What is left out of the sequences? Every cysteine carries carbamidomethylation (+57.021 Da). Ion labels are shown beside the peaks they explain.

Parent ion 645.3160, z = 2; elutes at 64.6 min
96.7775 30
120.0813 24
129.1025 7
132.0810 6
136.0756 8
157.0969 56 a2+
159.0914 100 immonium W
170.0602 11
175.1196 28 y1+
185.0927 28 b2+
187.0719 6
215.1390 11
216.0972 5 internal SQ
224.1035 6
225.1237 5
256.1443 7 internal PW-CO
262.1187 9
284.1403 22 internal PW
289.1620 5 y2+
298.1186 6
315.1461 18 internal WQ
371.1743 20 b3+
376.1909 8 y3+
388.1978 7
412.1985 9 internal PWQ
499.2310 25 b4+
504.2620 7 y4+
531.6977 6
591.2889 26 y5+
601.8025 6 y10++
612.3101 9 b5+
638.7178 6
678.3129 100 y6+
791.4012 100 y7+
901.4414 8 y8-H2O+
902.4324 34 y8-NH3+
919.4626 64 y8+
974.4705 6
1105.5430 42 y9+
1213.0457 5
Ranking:
- SPWQLSSQSNR	confident, 99%
PTMs: none | Calculated monoisotopic mass: 1288.6160 Da | Error: +1.1 ppm | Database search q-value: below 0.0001 | Organism: Escherichia coli

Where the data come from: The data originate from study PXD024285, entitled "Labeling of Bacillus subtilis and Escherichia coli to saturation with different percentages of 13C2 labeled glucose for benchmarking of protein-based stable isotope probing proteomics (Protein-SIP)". Species in the dataset: Escherichia coli and Bacillus subtilis subsp. subtilis 6051-HGW. Proteins were digested with trypsin. Instrument used: Q Exactive Plus. Fragmentation used: HCD.